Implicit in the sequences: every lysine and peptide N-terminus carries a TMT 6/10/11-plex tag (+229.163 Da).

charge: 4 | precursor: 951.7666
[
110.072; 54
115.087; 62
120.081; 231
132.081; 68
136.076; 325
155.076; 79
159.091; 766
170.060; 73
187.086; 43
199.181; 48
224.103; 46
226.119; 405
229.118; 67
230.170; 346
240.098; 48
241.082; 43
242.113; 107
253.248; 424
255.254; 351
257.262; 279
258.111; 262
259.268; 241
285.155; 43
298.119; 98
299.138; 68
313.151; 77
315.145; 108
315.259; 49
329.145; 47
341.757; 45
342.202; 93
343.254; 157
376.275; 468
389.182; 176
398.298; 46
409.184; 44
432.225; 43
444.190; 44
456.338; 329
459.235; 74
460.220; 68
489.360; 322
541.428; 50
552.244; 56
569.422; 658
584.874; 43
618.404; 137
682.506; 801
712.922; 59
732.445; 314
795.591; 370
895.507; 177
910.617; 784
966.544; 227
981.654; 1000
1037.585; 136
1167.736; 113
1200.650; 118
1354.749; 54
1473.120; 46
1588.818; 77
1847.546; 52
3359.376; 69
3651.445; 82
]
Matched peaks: [(376.28, "y1"), (489.36, "y2"), (618.40, "y3"), (732.45, "y4"), (895.51, "y5"), (966.54, "y6"), (1037.59, "y7"), (1200.65, "y8"), (1588.82, "y11"), (343.25, "b1"), (456.34, "b2"), (569.42, "b3"), (682.51, "b4"), (795.59, "b5"), (910.62, "b6"), (981.65, "b7"), (1167.74, "b8"), (315.26, "a1"), (541.43, "a3"), (224.10, "internal-GPS-H2O"), (226.12, "internal-PQ"), (229.12, "internal-ID"), (240.10, "internal-QE-H2O"), (242.11, "internal-GPS"), (258.11, "internal-QE"), (313.15, "internal-PSGA"), (315.15, "internal-WQ"), (329.15, "internal-QEA"), (342.20, "internal-LID"), (389.18, "internal-PQY"), (444.19, "internal-WQE"), (460.22, "internal-PSGAF"), (552.24, "internal-PQYY"), (120.08, "imm. F"), (136.08, "imm. Y"), (159.09, "imm. W"), (230.17, "intact tag")]
Likeliest peptide: ILILIDAWQEAFGGPSGAFPQYYAAYNELK (prob. 0.90)
Modified residues: only the fixed ones
Formula: C176[13C]8H269N37[15N]2O48
Intensity explained: 78%
Organism: Pisum sativum
Measured neutral mass: 3803.037 Da

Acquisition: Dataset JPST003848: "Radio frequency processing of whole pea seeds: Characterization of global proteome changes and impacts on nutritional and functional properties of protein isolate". Sample from Lathyrus oleraceus subsp. oleraceus. Sample conditions: material: seed protein isolate. Digestion: trypsin. Spectra were acquired on Q Exactive.